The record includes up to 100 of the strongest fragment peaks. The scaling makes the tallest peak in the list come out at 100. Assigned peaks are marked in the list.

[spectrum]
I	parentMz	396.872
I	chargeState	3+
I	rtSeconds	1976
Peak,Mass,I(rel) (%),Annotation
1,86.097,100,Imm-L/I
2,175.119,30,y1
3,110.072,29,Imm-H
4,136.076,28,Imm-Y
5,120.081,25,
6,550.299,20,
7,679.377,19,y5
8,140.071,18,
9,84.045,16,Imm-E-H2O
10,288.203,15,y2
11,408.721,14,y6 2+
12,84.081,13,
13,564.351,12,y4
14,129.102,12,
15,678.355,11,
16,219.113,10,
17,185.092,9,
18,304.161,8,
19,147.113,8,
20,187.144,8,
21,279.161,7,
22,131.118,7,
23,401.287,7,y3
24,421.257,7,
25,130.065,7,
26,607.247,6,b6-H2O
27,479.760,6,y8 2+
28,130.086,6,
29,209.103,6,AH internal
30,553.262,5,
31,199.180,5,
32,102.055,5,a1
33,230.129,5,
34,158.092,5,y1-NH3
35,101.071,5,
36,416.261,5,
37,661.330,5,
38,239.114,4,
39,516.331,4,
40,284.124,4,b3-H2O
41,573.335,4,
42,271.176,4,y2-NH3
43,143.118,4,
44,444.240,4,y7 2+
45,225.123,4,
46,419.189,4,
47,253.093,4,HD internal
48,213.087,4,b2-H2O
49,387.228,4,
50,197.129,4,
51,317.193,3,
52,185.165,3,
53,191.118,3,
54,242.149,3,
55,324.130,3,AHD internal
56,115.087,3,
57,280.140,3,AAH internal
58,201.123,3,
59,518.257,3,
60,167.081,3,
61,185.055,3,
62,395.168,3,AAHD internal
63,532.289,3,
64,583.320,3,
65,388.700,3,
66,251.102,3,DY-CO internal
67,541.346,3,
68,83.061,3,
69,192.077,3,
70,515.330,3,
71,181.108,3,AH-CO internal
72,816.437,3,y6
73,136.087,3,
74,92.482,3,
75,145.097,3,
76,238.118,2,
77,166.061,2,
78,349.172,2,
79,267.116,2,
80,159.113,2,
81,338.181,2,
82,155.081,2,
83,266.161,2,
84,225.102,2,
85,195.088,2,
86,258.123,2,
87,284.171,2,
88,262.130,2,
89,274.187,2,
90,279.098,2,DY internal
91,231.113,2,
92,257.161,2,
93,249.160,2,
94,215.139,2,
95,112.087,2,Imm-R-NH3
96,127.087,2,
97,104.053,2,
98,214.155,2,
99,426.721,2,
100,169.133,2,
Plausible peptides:
1. ETAAHDYILR (99%)
PTMs: none | Chemical formula: C52H81N15O17 | Calculated monoisotopic mass: 1187.5935 Da | Backbone bonds with an ion: 8 of 9 | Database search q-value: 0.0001 | Protein: Tyrosine-protein phosphatase non-receptor type (ptpn11a, A0A8P4K1W1) | Observed mass: 1187.594 Da | Residues whose order the peaks leave open: E1-T2

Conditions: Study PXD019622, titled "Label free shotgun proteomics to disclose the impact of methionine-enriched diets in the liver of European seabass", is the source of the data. Derived from Dicentrarchus labrax. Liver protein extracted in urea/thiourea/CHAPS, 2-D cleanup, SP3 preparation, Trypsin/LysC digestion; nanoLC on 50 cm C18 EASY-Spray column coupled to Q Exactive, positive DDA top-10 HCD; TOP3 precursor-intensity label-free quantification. Conditions of this sample: material: liver; time: 85 days of feeding. The digesting enzyme was trypsin. Analysis was carried out on Q Exactive.